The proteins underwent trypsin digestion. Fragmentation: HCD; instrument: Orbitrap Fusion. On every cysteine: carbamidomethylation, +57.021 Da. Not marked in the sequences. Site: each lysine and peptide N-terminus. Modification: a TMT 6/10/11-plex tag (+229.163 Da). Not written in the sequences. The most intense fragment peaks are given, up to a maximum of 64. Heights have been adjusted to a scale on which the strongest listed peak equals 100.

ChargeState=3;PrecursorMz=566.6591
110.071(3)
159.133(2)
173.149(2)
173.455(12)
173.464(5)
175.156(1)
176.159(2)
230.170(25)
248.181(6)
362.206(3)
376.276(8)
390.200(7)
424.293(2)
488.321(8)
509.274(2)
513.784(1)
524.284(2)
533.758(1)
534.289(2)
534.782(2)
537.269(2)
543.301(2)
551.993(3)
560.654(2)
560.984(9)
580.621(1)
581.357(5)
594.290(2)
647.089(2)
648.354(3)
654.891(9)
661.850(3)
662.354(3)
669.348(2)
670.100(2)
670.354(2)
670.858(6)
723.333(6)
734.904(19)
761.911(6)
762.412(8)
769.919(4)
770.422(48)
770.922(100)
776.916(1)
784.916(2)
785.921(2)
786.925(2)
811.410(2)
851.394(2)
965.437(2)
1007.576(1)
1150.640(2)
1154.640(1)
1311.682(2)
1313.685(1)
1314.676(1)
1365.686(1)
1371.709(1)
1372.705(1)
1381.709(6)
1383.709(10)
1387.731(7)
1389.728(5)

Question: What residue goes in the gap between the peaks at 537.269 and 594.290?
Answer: Gap 57.021: glycine (G), residue mass 57.021.

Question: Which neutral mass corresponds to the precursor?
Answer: Taking the proton mass 1.00728 off the m/z and then multiplying by 3 gives 1696.955 Da.

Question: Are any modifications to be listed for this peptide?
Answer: No modifications to list.

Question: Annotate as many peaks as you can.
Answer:
- y1 +K, 376.276
- y3^2+ +NK, 424.293
- y4^2+ +Q, 488.321
- y6^2+ +GE, 581.357
- y7^2+ +F, 654.891
- b1 +C, 390.200
- b2 +F, 537.269
- b3 +G, 594.290
- b4 +E, 723.333
- b5 +Q, 851.394
- b6 +N, 965.437
- b7^2+ +K, 661.850
- a1, 362.206
- a2, 509.274
- prec-18^3+, 560.654
- prec-17^3+, 560.984
- whole tag, 230.170
- b7^2+ 13C, 662.354

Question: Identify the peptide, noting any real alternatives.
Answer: CFGEQNKK
Probability correct: 0.99